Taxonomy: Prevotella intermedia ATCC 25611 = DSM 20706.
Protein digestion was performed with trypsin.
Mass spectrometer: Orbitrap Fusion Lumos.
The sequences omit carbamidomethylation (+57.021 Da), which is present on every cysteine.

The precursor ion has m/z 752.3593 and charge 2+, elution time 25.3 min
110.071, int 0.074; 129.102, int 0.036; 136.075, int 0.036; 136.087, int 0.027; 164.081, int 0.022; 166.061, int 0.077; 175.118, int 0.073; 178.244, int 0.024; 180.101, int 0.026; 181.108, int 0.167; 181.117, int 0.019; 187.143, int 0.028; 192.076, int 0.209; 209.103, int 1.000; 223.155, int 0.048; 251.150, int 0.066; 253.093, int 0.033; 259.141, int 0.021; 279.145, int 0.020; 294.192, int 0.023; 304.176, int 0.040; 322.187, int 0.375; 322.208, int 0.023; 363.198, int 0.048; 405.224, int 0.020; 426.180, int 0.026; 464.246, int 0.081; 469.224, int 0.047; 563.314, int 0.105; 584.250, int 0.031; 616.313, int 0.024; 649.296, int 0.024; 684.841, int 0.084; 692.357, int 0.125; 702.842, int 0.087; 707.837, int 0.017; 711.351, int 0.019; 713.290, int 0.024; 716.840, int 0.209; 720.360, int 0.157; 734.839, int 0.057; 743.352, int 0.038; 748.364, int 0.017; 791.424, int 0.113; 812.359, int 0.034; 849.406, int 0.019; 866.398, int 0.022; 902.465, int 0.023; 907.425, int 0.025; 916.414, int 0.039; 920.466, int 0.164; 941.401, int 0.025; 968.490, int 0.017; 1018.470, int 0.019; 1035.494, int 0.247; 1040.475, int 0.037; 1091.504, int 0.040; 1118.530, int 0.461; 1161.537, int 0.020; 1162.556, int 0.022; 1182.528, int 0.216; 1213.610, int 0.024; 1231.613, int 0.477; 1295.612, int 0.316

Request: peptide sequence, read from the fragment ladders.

The precursor ion (m/z 752.3593, charge 2+) has a neutral mass of 1502.704 Da.

y ions in order from the C-terminus, measured from water plus a proton (19.018):
y1 175.118: +156.100 = R
y3 363.198: +188.080 = a mass that would fit G + M, or S + T
y4 464.246: +101.048 = T
y5 563.314: +99.068 = V
y6 692.357: +129.043 = E
y7 791.424: +99.067 = V
y8 920.466: +129.042 = E
y9 1035.494: +115.028 = D
y10 1182.528: +147.034 = M(+15.99)
y11 1295.612: +113.084 = L/I
The whole peptide (MH+) lies 208.10 above the last y ion, matching a mass that would fit A + H

From the N-terminus, the b series, with one proton (1.007) as its origin:
b2 209.103: +208.096 = a mass that would fit A + H
b3 322.187: +113.084 = L/I
b4 469.224: +147.037 = M(+15.99)
b5 584.250: +115.026 = D
b6 713.290: +129.040 = E
b7 812.359: +99.069 = V
b8 941.401: +129.042 = E
b9 1040.475: +99.074 = V

Sequence with mass gaps: [208.096]LM[+15.9949]DEVEVT[188.080]R. L is written for L/I.

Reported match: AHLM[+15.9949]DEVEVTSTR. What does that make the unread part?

208.096: AH, 208.096 by calculation
188.080: ST, 188.080 by calculation
Total: 1502.704 Da calculated, 1502.704 Da from the precursor.

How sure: 0.99
Assigned peaks:
ion	m/z
imm(H)	110.07
y1	175.12
a2	181.11
b2	209.10
internal HL-CO	223.16
internal HL	251.15
y2-NH3	259.14
a3	294.19
b3-H2O	304.18
b3	322.19
y3	363.20
b4-CH4SO	405.22
y4	464.25
b4	469.22
y5	563.31
b5	584.25
b6-CH4SO	649.30
y12-CH4SO 2+	684.84
y6	692.36
y12-H2O 2+	707.84
b6	713.29
y12 2+	716.84
parent-CH4SO 2+	720.36
parent-H2O 2+	743.35
b7-CH4SO	748.36
y7	791.42
b7	812.36
y8-H2O	902.47
y8	920.47
b8	941.40
y9-NH3	1018.47
y9	1035.49
b9	1040.48
y10-CH4SO	1118.53
y10	1182.53
y11-CH4SO	1231.61
y11	1295.61